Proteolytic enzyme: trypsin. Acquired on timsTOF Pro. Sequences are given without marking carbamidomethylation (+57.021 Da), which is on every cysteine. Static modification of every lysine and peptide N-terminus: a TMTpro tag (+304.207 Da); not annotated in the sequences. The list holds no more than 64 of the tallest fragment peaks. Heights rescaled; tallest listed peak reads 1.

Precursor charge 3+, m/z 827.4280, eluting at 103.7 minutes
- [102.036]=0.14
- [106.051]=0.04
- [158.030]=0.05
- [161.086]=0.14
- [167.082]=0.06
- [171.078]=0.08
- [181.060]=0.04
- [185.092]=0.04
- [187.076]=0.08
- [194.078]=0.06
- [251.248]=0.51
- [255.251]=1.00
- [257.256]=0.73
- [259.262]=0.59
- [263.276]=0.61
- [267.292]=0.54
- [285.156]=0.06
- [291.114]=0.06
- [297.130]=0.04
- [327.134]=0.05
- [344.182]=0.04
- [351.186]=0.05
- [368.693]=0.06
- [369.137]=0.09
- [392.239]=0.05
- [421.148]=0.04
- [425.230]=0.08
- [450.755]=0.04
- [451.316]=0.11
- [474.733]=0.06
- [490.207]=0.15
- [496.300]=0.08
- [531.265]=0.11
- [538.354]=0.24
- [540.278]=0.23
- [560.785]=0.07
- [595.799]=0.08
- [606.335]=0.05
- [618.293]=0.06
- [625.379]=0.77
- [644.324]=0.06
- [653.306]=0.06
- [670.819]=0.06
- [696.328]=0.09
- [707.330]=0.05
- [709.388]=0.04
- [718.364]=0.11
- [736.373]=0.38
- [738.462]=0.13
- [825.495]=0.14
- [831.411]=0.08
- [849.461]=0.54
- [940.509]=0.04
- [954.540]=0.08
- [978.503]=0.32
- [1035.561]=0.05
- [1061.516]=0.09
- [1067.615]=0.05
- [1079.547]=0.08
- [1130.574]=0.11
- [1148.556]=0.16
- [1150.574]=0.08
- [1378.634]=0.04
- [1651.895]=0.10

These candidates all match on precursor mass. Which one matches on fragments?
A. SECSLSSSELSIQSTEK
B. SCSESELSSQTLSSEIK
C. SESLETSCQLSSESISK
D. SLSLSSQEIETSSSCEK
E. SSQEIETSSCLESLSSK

E fits best.

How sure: 0.99
Matched peaks: int. IET (344.182); b1 (392.239); y1 (451.316); y2 (538.354); y3 (625.379); b4-H2O (718.364); b4 (736.373); y4 (738.462); y5 (825.495); b5 (849.461); y6 (954.540); b6 (978.503); y7 (1067.615); b7 (1079.547); b8-H2O (1148.556)